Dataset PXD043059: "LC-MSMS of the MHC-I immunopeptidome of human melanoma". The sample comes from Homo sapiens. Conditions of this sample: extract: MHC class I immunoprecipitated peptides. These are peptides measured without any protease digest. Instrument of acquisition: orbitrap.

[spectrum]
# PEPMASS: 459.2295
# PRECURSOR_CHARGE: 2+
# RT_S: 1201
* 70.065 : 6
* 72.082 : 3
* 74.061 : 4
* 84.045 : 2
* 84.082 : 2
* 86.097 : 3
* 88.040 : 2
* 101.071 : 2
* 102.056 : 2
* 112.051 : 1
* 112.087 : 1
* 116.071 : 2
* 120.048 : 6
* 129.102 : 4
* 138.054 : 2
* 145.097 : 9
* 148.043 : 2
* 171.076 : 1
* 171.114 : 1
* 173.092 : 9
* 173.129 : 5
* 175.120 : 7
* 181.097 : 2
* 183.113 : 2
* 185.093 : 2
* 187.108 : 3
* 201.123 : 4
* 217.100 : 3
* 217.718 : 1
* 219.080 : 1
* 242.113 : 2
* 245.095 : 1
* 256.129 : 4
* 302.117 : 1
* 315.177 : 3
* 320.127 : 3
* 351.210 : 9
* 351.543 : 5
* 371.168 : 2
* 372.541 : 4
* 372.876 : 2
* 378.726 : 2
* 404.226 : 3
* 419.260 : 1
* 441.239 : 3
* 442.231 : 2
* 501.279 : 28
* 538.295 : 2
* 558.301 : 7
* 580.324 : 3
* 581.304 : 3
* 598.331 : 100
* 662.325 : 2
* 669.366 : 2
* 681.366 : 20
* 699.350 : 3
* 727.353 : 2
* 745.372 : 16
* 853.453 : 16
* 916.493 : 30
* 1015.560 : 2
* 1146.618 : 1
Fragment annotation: y1 +R = 175.120, y4 +GTA = 404.226, y5 +P = 501.279, y6 +P = 598.331, y7 +M(ox) = 745.372, b2 +TA = 173.092, b3 +M(ox) = 320.127, y6-H2O = 580.324, y6-NH3 = 581.304, y7-CH4SO = 681.366, y7-H2O = 727.353, b3-CH4SO = 256.129, b3-H2O = 302.117, a1 = 74.061, a2 = 145.097, internal M(ox)P-CO = 217.100, internal AM(ox) = 219.080, internal M(ox)P = 245.095, immonium P = 70.065, immonium R-NH3 = 112.087
First choice: TAM(ox)PPGTAR [0.99]
Formula: C37H64N12O13S; Calculated monoisotopic mass: 916.4437 Da; Precursor mass error: +0.9 ppm; Intensity explained: 60%; Cleavages seen: 5 of 8; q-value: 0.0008; Protein's organism: Homo sapiens; Observed mass: 916.444 Da